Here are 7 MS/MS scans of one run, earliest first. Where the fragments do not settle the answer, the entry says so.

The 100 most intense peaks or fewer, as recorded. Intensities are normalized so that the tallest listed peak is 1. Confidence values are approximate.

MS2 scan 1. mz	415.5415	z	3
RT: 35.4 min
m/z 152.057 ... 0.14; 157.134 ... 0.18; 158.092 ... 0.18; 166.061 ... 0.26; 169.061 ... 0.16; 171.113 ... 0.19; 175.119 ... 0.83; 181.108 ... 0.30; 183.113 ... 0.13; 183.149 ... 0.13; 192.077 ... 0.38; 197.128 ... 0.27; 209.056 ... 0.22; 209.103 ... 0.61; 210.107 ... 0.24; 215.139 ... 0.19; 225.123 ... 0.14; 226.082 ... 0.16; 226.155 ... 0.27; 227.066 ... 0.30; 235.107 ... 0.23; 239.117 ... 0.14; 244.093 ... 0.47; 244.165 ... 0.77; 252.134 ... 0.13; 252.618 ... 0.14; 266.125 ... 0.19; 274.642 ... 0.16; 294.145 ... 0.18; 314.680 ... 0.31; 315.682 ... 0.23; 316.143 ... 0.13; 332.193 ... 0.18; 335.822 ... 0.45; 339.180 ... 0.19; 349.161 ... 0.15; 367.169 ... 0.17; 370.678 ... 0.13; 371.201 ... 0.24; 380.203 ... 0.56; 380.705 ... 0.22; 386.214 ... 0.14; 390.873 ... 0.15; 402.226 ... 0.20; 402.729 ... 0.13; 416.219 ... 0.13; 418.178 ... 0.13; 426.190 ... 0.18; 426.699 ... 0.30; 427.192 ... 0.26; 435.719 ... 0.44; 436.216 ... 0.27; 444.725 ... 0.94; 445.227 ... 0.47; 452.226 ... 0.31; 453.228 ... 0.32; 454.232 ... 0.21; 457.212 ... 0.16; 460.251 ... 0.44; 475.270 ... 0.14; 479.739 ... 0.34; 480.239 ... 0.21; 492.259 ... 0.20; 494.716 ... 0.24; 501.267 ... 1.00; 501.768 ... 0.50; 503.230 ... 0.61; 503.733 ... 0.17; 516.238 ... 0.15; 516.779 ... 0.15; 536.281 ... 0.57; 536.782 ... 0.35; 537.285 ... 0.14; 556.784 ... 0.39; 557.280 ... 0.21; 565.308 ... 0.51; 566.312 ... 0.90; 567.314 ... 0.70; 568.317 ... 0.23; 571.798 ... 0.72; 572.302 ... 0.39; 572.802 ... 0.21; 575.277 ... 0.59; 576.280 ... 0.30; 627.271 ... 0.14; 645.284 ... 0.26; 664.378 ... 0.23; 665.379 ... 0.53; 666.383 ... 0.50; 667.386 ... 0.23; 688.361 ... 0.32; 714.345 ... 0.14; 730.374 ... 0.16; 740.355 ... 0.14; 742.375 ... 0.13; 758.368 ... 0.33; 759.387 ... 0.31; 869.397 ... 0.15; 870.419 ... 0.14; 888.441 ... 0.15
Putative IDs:
* DQLEERETPK (confident, 99%)
PTMs: none
Elemental formula: C51H85N15O21
Error: -1.4 ppm
Precursor neutral mass: 1243.603 Da
Residues whose order the peaks leave open: D1-Q2, E5-T8, P9-K10
Interpreted peaks:
- y8++, 501.27
- y7++, 444.73
- y2, 244.17
- y6++, 380.20
- y8++ isotope, 501.77
- y7++ isotope, 445.23
- b2, 244.09
- y7-H2O++, 435.72
- y9-NH3++, 556.78
- b2-NH3, 227.07
- y2-H2O, 226.16
- y6-H2O++, 371.20
- y6++ isotope, 380.71
- y8-H2O++, 492.26
- b2-H2O, 226.08
- y7, 888.44
- ERET internal, 516.24
- y6-NH3, 742.38

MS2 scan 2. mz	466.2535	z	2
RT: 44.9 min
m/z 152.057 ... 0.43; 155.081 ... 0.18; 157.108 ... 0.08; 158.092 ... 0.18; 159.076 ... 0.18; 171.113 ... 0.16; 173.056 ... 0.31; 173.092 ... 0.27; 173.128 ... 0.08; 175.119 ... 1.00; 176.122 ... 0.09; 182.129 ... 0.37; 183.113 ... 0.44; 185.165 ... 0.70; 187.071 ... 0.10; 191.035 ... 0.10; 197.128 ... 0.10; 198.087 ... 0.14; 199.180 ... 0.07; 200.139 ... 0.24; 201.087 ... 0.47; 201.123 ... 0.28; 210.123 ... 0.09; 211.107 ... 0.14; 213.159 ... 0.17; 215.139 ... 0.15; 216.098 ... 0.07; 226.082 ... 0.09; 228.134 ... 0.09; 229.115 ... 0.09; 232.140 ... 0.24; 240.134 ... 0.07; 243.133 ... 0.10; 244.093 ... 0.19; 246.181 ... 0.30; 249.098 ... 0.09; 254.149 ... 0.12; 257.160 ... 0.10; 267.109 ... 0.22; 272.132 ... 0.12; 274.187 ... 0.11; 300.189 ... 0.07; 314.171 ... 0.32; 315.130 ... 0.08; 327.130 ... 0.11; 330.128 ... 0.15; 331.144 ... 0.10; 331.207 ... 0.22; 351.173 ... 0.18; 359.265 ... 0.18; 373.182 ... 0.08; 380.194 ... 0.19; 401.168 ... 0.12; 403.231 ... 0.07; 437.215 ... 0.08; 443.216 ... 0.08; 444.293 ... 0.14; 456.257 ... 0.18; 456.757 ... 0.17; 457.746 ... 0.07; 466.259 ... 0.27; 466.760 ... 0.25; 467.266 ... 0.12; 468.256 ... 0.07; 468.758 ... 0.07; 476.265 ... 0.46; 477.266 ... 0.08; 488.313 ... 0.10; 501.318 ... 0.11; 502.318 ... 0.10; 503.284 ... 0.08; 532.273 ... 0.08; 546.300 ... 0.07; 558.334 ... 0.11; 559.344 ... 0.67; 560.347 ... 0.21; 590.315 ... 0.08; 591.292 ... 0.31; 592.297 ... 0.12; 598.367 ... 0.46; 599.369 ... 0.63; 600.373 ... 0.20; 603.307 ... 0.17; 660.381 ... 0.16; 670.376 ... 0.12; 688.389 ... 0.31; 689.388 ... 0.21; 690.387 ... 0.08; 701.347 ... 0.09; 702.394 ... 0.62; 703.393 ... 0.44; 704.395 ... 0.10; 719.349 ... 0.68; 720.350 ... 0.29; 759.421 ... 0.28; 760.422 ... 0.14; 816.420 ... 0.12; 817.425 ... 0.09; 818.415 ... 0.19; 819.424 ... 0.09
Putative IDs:
* IVQDAMVR (confident, 99%)
PTMs: none
Elemental formula: C39H70N12O12S
Error: -3.5 ppm
Precursor neutral mass: 930.492 Da
Residues whose order the peaks leave open: A5-M6
Interpreted peaks:
- y1, 175.12
- a2, 185.17
- y6, 719.35
- y4, 476.27
- y5, 591.29
- y6 isotope, 720.35
- y7, 818.42
- y6-H2O++, 351.17
- y1-NH3, 158.09
- b2, 213.16
- y5 isotope, 592.30
- y2, 274.19
- y2-NH3, 257.16
- y7 isotope, 819.42
- y1 isotope, 176.12
- QDA internal, 315.13
- y4 isotope, 477.27
- y1-H2O, 157.11
- precursor-NH3++, 457.75
Likely also present: GDAEAELVK [z=2] - b2 173.06, b3 244.09, y2 246.18, y3 359.27, y5 559.34, y6 688.39, y7 759.42

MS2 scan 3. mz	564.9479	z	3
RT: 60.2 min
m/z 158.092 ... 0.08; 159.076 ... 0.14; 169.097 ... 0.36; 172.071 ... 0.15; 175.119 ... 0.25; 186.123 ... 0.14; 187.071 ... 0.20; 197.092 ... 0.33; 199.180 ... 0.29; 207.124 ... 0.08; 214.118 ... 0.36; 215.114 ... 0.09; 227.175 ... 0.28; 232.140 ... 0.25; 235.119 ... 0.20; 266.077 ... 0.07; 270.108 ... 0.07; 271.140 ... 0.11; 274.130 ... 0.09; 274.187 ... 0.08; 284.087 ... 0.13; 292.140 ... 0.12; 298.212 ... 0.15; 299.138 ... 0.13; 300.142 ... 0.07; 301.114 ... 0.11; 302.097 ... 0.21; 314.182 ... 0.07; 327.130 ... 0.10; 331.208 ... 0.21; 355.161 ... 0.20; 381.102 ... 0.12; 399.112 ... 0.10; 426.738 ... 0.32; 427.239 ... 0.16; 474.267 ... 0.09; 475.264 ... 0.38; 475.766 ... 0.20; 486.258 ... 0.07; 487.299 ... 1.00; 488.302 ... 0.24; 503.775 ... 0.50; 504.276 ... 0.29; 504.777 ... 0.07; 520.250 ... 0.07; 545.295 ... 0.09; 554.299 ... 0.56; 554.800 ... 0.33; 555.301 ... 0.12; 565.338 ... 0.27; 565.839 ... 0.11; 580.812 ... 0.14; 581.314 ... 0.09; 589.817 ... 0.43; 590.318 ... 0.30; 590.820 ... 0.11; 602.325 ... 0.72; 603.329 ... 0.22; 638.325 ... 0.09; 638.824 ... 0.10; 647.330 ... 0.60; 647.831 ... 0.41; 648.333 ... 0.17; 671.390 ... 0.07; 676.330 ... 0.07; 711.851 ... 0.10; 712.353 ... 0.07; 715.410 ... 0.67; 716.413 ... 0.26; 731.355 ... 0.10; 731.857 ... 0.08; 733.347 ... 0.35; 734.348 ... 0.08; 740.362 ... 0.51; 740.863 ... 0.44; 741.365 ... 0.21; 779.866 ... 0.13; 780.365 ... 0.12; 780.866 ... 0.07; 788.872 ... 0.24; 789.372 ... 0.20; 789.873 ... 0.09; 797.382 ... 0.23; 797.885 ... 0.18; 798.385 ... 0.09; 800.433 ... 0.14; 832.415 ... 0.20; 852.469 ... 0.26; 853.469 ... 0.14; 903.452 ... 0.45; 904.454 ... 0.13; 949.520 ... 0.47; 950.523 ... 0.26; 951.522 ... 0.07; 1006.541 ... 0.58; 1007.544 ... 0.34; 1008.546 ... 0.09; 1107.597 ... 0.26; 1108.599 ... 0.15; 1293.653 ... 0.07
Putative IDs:
* VNGEDATGPHLDGVVGR (confident, 99%)
PTMs: none
Elemental formula: C70H113N23O26
Error: -0.5 ppm
Precursor neutral mass: 1691.822 Da
Residues whose order the peaks leave open: G13-V14
Interpreted peaks:
- y5, 487.30
- y6, 602.33
- y7, 715.41
- y13++, 647.33
- y10, 1006.54
- y11++, 554.30
- y15++, 740.36
- y10++, 503.78
- y9, 949.52
- y15++ isotope, 740.86
- y12++, 589.82
- y13++ isotope, 647.83
- y9++, 475.26
- b2, 214.12
- y10 isotope, 1007.54
- y11++ isotope, 554.80
- b2-NH3, 197.09
- y8++, 426.74
- y12++ isotope, 590.32
- y10++ isotope, 504.28
- y8, 852.47
- y7 isotope, 716.41
- y11, 1107.60
- y9 isotope, 950.52
- y1, 175.12
- y2, 232.14
- y16-NH3++, 788.87
- y5 isotope, 488.30
- y16++, 797.38
- y6 isotope, 603.33
- GED internal, 302.10
- y3, 331.21
- y15++ 2nd isotope, 741.37
- PH internal, 235.12
- y16-NH3++ isotope, 789.37
- y9++ isotope, 475.77
- GE internal, 187.07
- y16++ isotope, 797.89
- y13++ 2nd isotope, 648.33
- y8++ isotope, 427.24
- y11 isotope, 1108.60
- NG internal, 172.07
- y8 isotope, 853.47
- y12-H2O++, 580.81
- a2, 186.12
- TG internal, 159.08
- GED-H2O internal, 284.09
- GPH internal, 292.14
- y11++ 2nd isotope, 555.30
- NGE internal, 301.11
- b3, 271.14
- y12++ 2nd isotope, 590.82
- b15++, 731.36
- y14++, 711.85
- y13-H2O++ isotope, 638.82
- y10 2nd isotope, 1008.55
- y12-H2O++ isotope, 581.31
- y13-H2O++, 638.33
- y16++ 2nd isotope, 798.39
- y16-NH3++ 2nd isotope, 789.87
- y2-NH3, 215.11
- y11-H2O++, 545.30
- y1-NH3, 158.09
- PH-CO internal, 207.12
- b15++ isotope, 731.86
- y13, 1293.65
- y10++ 2nd isotope, 504.78
- y14++ isotope, 712.35
- y3-NH3, 314.18
- y9 2nd isotope, 951.52
- PHLDG internal, 520.25

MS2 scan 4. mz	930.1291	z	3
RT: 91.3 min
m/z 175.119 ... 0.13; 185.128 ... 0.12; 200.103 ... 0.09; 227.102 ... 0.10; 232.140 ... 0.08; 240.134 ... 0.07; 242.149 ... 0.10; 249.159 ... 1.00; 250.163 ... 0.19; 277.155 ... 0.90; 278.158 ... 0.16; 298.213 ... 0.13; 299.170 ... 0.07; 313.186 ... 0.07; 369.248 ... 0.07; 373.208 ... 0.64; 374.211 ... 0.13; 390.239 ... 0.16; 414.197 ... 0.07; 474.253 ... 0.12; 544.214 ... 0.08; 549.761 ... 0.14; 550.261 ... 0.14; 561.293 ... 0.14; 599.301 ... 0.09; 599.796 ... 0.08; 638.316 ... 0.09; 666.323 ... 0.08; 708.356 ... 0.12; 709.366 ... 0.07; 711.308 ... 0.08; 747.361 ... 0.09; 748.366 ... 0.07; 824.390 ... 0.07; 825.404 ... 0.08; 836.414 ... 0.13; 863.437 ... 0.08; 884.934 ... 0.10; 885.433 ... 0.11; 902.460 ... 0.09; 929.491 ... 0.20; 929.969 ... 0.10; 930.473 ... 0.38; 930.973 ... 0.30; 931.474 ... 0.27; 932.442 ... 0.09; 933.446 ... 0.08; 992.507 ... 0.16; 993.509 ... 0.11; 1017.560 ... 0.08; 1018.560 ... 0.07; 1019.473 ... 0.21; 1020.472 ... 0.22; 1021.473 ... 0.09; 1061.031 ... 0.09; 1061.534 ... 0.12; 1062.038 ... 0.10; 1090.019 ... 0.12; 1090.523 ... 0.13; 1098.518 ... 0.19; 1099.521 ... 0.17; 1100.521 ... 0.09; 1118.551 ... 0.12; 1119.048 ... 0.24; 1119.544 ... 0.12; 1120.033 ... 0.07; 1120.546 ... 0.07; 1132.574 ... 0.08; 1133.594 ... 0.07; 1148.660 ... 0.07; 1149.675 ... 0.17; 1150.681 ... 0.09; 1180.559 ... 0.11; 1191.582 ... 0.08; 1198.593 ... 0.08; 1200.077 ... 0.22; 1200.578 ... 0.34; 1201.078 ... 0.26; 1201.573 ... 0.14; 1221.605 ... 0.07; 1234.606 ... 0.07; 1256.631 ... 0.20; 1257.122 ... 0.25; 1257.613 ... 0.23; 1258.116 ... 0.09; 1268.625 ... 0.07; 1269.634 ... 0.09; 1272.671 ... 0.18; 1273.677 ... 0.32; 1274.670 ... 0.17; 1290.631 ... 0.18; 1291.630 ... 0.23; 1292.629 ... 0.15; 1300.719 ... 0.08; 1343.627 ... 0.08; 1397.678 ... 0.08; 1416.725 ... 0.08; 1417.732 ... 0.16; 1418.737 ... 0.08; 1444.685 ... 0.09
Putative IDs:
* LYLYDTTLRDGQQTQGVQFSTPEK (confident, 99%)
PTMs: none
Elemental formula: C123H190N32O42
Error: -2.2 ppm
Precursor neutral mass: 2787.365 Da
Residues whose order the peaks leave open: L1-Y2, T6-Q13, T14-Q15, G16-V17, P22-K24
Interpreted peaks:
- a2, 249.16
- b2, 277.16
- y3, 373.21
- y21++ isotope, 1200.58
- y21++ 2nd isotope, 1201.08
- y22++ isotope, 1257.12
- y20++ isotope, 1119.05
- y22++ 2nd isotope, 1257.61
- y21++, 1200.08
- y22++, 1256.63
- a2 isotope, 250.16
- y9, 992.51
- b2 isotope, 278.16
- b3, 390.24
- y5, 561.29
- y21++ 3rd isotope, 1201.57
- y7, 836.41
- y3 isotope, 374.21
- y6, 708.36
- y19++ isotope, 1061.53
- y4, 474.25
- y20++, 1118.55
- y20++ 2nd isotope, 1119.54
- y9 isotope, 993.51
- y19++ 2nd isotope, 1062.04
- y19++, 1061.03
- y22++ 3rd isotope, 1258.12
- y6 isotope, 709.37
- y11, 1221.61

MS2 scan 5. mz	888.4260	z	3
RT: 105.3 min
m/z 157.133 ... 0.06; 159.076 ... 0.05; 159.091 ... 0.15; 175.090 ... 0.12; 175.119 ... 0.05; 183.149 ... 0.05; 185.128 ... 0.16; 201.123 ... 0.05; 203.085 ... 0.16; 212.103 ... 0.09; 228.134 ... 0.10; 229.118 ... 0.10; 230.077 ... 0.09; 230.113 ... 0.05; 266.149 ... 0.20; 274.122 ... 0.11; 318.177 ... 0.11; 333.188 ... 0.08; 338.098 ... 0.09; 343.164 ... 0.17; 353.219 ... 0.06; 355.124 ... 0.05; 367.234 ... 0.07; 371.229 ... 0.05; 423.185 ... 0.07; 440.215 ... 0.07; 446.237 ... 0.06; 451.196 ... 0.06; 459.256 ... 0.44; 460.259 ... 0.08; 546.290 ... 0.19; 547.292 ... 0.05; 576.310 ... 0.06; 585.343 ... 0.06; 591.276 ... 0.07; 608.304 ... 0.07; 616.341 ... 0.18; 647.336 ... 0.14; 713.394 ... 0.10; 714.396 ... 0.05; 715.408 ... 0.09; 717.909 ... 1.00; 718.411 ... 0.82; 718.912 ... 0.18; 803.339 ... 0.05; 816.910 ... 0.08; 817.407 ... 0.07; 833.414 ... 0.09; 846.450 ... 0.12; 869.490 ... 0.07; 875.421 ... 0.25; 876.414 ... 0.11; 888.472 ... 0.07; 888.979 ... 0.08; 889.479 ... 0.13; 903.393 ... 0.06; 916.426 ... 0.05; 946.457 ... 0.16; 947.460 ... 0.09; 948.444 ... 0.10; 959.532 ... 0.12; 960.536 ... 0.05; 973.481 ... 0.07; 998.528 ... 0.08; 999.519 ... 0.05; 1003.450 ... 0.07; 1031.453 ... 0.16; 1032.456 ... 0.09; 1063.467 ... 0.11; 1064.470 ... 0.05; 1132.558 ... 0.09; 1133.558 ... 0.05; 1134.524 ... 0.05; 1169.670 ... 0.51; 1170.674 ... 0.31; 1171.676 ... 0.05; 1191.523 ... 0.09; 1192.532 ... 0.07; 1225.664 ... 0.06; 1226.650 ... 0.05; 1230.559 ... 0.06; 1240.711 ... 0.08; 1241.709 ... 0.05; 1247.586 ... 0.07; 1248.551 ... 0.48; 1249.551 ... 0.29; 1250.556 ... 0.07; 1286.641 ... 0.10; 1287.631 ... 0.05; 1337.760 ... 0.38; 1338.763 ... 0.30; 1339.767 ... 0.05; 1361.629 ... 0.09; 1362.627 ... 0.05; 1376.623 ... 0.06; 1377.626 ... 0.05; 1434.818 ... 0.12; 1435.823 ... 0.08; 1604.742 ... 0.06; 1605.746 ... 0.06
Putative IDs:
* IAVSLAEGTQM(+15.99)NAIGGADDWTSPGGTK (confident, 99%)
PTMs: oxidation on M11
Elemental formula: C112H179N31O42S
Error: +0.6 ppm
Precursor neutral mass: 2662.256 Da
Residues whose order the peaks leave open: I1-A2, V3-S4, L5-A13, G16-A17, P23-K27
Interpreted peaks:
- y13, 1248.55
- y5, 459.26
- y13 isotope, 1249.55
- y6, 546.29
- TSPG internal, 343.16
- b2, 185.13
- immonium W, 159.09
- y7, 647.34
- y10, 1063.47
- y9, 948.44
- IGG internal, 228.13
- y12, 1191.52
- y8, 833.41
- y14, 1361.63
- PGG internal, 212.10
- y5 isotope, 460.26
- y13 2nd isotope, 1250.56
- y12 isotope, 1192.53
- a2, 157.13
- b4-H2O, 353.22
- b4, 371.23
- y10 isotope, 1064.47
- y14 isotope, 1362.63
- y6 isotope, 547.29

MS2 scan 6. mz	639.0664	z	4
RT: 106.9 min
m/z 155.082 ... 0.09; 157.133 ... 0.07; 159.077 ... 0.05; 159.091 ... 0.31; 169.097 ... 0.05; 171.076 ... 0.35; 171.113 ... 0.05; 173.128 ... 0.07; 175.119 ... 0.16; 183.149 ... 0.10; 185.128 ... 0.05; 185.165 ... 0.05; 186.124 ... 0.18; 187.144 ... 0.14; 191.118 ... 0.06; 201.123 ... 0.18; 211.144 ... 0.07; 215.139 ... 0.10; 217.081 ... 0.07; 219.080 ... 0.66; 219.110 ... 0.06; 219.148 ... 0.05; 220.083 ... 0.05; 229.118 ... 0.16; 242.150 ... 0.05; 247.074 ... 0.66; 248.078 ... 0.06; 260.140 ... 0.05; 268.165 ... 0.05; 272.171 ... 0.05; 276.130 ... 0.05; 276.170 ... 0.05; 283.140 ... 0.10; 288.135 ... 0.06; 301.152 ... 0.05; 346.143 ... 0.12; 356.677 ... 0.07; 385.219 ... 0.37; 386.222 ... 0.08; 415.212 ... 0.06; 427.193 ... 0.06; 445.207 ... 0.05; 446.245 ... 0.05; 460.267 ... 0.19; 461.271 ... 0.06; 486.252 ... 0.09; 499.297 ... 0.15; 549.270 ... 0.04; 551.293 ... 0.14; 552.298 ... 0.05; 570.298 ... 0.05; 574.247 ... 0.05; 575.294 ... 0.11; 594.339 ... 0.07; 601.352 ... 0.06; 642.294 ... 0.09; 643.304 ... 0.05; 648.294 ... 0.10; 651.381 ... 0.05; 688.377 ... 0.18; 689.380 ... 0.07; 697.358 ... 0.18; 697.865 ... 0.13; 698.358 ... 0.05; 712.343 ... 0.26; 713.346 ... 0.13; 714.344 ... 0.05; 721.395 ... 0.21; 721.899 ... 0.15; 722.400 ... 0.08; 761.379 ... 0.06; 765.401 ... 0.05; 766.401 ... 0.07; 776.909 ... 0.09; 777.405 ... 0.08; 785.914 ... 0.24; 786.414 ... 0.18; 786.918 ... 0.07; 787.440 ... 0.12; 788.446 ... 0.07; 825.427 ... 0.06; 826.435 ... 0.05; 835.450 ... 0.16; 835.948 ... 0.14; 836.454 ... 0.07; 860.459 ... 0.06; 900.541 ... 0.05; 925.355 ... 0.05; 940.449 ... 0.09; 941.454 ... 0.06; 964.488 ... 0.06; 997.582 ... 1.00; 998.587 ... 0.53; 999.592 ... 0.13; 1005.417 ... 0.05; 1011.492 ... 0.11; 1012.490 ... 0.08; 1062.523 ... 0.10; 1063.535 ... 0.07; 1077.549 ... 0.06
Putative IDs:
* KELDIAETEMPGLMTLREEYGK (tentative, 60%)
Precursor neutral mass: 2552.236 Da
Interpreted peaks:
- y2-H2O, 186.12
- y12++, 697.36
- y12++ isotope, 697.87
- b9-H2O, 1011.49
- b4, 486.25
- b9-H2O isotope, 1012.49
Likely also present: DMVEGSDGKPLVLDVWR [z=3] - y1 175.12, b2 247.07, b3 346.14, y3 460.27, y4 575.29, y5 688.38, y8 997.58

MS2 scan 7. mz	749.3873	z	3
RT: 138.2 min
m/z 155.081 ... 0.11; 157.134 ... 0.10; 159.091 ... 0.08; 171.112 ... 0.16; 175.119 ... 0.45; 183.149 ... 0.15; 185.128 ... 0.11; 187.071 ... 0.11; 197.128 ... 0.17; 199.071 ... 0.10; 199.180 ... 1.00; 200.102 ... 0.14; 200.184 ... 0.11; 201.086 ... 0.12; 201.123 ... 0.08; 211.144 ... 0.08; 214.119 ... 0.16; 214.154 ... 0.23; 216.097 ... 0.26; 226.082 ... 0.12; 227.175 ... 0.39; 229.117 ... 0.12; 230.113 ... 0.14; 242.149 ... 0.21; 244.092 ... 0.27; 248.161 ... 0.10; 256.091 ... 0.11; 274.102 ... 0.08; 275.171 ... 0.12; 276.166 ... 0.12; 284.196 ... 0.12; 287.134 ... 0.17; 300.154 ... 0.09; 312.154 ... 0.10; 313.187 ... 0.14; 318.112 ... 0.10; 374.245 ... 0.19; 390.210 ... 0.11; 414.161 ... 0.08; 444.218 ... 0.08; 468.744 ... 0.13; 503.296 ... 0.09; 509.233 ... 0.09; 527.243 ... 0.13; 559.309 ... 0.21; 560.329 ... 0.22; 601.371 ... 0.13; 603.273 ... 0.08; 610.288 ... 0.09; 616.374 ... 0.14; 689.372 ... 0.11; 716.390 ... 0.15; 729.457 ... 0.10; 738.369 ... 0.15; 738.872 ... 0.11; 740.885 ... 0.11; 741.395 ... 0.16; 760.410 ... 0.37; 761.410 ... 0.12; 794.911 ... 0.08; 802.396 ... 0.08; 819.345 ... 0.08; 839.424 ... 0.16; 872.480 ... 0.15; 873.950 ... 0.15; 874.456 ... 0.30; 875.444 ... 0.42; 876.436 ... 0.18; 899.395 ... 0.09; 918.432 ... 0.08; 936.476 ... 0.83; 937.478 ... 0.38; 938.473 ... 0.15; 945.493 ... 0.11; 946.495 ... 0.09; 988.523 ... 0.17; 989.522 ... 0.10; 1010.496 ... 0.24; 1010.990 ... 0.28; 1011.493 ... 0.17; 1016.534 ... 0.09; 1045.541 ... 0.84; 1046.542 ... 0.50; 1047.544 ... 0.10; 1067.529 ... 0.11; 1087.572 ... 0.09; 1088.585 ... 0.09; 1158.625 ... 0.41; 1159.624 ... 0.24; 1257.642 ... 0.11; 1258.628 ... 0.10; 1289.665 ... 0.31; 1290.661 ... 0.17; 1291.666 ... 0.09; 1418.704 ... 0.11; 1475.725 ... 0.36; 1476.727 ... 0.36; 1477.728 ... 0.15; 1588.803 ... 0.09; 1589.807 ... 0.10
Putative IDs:
* ILGSEGTLGEMLGLDAEWAKR (confident, 99%)
PTMs: none
Elemental formula: C98H160N26O32S
Error: -0.5 ppm
Precursor neutral mass: 2245.140 Da
Residues whose order the peaks leave open: S4-E5, G6-T7, W18-K20
Interpreted peaks:
- a2, 199.18
- y9, 1045.54
- y9 isotope, 1046.54
- y1, 175.12
- y7, 875.44
- y10, 1158.63
- b2, 227.18
- y6, 760.41
- y13, 1475.73
- y13 isotope, 1476.73
- y11, 1289.67
- y16++ isotope, 874.46
- y19++ isotope, 1010.99
- y10 isotope, 1159.62
- y19++, 1010.50
- y4, 560.33
- y8, 988.52
- y19++ 2nd isotope, 1011.49
- y11 isotope, 1290.66
- y16++, 873.95
- y13++, 738.37
- y13 2nd isotope, 1477.73
- b3, 284.20
- y6 isotope, 761.41
- a2 isotope, 200.18
- y12, 1418.70
- GSE-H2O internal, 256.09
- y5, 689.37
- y13++ isotope, 738.87
- y9 2nd isotope, 1047.54
- y14 isotope, 1589.81
- y8 isotope, 989.52
- b13, 1258.63
- GEM internal, 318.11
- y14, 1588.80
- LGE internal, 300.15
- y11 2nd isotope, 1291.67
- GSE internal, 274.10
- y14++, 794.91
- immonium W, 159.09

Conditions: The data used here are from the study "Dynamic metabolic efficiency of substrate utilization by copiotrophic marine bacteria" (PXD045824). The study covers Alteromonas macleodii and Ruegeria pomeroyi DSS-3. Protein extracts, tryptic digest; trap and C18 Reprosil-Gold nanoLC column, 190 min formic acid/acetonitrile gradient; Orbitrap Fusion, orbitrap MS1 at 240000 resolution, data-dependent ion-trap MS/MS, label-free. Recorded for this sample: strain: DSS-3; material: cells; medium: glucose + acetate. Proteins were digested with trypsin. Spectra were acquired on Orbitrap Fusion.